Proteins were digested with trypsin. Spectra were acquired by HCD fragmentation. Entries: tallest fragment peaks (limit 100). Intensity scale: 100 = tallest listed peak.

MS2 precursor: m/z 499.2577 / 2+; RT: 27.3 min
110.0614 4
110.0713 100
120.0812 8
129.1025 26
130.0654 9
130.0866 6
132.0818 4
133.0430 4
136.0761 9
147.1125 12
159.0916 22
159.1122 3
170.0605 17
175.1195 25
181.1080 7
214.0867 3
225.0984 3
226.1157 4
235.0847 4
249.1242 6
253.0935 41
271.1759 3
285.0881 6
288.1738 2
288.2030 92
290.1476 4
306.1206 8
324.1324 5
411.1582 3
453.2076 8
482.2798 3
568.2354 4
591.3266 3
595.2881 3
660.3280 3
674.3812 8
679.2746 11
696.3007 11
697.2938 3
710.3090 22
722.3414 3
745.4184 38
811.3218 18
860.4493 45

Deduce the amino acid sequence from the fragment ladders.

Precursor at m/z 499.2577 and 2+, hence neutral mass 996.501 Da.

y ladder as read from the C-terminus, with water plus a proton (19.018) as the base:
y1 175.1195: +156.1017 = R
y2 288.2030: +113.0835 = L/I
y ion 674.3812: +386.1782 = residues left unassigned
y ion 745.4184: +71.0372 = A
y ion 860.4493: +115.0309 = D
The gap from the last y ion to the whole peptide (MH+) is 137.06, which corresponds to H

b series, read from the N-terminus, starting from a proton (1.007):
b2 253.0935: +252.0862 = a gap that could be D + H
b3 324.1324: +71.0389 = A
b4 411.1582: +87.0258 = S
b6 595.2881: +184.1299 = a gap that could be A + L/I
b7 710.3090: +115.0209 = D
The last b ion falls 269.19 short of MH+ minus water, which corresponds to a gap that could be L/I + R

So far the sequence reads HDAS[gap 184.1299]DLR, with masses in place of the unread parts. Leu and Ile weigh the same, so both are written L.

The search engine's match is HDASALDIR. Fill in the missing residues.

The gap of 184.1299 is AL, calculated 184.121.
Whole peptide: calculated 996.499 Da, measured 996.501.

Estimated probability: 99%
Labelled peaks:
immonium H 110.0713
y1 175.1195
a2 225.0984
b2-H2O 235.0847
b2 253.0935
y2-NH3 271.1759
y2 288.2030
b3-H2O 306.1206
b3 324.1324
b4 411.1582
b6 595.2881
y6 674.3812
b7 710.3090
y7 745.4184
y8 860.4493